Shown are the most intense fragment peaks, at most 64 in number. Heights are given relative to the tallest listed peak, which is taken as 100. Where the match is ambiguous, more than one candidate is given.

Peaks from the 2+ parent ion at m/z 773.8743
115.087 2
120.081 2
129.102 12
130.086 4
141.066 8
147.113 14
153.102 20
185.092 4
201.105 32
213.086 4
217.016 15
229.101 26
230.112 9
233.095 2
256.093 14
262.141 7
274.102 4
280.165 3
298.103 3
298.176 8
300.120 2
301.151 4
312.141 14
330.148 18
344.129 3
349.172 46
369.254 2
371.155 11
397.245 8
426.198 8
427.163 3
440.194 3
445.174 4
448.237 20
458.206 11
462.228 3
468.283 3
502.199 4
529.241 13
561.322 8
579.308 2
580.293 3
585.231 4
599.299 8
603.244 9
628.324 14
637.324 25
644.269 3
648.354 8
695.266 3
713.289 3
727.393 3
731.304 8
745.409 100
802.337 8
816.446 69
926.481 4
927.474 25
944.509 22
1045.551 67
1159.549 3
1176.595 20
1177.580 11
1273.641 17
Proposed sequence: ASDPMTQAPSLVSDK
Match probability: 0.99
Modified residues: none; Chemical formula: C64H107N17O25S; Error: -0.3 ppm; Backbone bonds with an ion: 12 of 14; Source protein: Aspartate--tRNA ligase 2 (aspS2, Q8DRV9); Residues: 555-569
Annotated peaks:
m/z 147.11: y1
m/z 262.14: y2
m/z 349.17: y3
m/z 448.24: y4
m/z 561.32: y5
m/z 648.35: y6
m/z 745.41: y7
m/z 816.45: y8
m/z 944.51: y9
m/z 1045.55: y10
m/z 1176.60: y11
m/z 1273.64: y12
m/z 637.32: y12^2
m/z 274.10: b3
m/z 371.16: b4
m/z 502.20: b5
m/z 603.24: b6
m/z 731.30: b7
m/z 802.34: b8
m/z 129.10: y1-H2O
m/z 130.09: y1-NH3
m/z 727.39: y7-H2O
m/z 926.48: y9-H2O
m/z 927.47: y9-NH3
m/z 1159.55: y11-NH3
m/z 580.29: y11-NH3^2
m/z 628.32: y12-H2O^2
m/z 141.07: b2-H2O
m/z 256.09: b3-H2O
m/z 585.23: b6-H2O
m/z 713.29: b7-H2O
m/z 185.09: int(PS)
m/z 201.11: int(PM-CO)
m/z 213.09: int(DP)
m/z 229.10: int(PM)
m/z 230.11: int(TQ)
m/z 233.10: int(MT)
m/z 280.17: int(PSL-H2O)
m/z 298.18: int(PSL)
m/z 300.12: int(SDP)
m/z 301.15: int(TQA)
m/z 330.15: int(PMT)
m/z 344.13: int(DPM)
m/z 397.25: int(PSLV)
m/z 445.17: int(DPMT)
m/z 458.21: int(PMTQ)
m/z 529.24: int(PMTQA)
m/z 599.30: int(PSLVSD)

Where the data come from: The sample was obtained from Streptococcus mutans serotype C. Experimental condition: material: cytoplasmic membrane; medium: Terleckyj defined medium; genotype: srtA deletion. Cleaved with trypsin. What were the spectra measured on? Q Exactive HF.